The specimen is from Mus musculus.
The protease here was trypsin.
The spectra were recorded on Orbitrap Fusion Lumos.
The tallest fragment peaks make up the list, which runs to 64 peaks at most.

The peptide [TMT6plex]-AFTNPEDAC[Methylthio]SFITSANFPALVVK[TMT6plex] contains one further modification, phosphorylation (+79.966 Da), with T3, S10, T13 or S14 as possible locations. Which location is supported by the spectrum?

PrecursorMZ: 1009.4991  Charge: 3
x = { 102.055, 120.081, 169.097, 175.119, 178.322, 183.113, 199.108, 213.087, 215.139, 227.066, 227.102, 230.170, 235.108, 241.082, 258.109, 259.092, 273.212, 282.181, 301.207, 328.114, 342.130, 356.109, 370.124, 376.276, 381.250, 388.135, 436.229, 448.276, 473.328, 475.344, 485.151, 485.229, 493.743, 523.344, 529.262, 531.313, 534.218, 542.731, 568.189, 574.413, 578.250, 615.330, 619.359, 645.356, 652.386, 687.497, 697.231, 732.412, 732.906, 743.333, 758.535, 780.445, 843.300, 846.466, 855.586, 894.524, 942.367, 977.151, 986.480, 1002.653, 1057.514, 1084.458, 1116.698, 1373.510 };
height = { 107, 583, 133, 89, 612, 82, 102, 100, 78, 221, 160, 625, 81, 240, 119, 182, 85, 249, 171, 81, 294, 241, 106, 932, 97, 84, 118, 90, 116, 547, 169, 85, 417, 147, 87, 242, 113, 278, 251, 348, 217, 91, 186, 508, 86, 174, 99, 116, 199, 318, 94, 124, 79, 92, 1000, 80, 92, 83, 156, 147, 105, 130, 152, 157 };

b4 at 743.333 and b7 at 1084.458 can be explained by T3 but not by S10. Ion(s) b4 at 743.333 and b7 at 1084.458: match for T3, no match for T13. With the modification on T3 there is a fit to b4 at 743.333 and b7 at 1084.458; with it on S14 there is not. The site is T3, and the peptide is written [TMT6plex]-AFT[Phospho]NPEDAC[Methylthio]SFITSANFPALVVK[TMT6plex].

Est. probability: 0.99
Ion assignments: 102.055 [imm(E)], 120.081 [imm(F)], 169.097 [internal PA], 199.108 [internal PE-CO], 215.139 [internal IT], 227.102 [internal PE], 230.170 [whole tag], 235.108 [internal SF], 273.212 [a1], 282.181 [internal PAL], 301.207 [b1], 342.130 [internal PED], 376.276 [y1], 381.250 [internal PALV], 448.276 [b2], 475.344 [y2], 531.313 [b3-H3PO4], 574.413 [y3], 645.356 [b4-H3PO4], 687.497 [y4], 743.333 [b4], 758.535 [y5], 855.586 [y6], 986.480 [b7-H3PO4], 1002.653 [y7], 1057.514 [b8-H3PO4], 1084.458 [b7], 1116.698 [y8], 1373.510 [b10-H2O]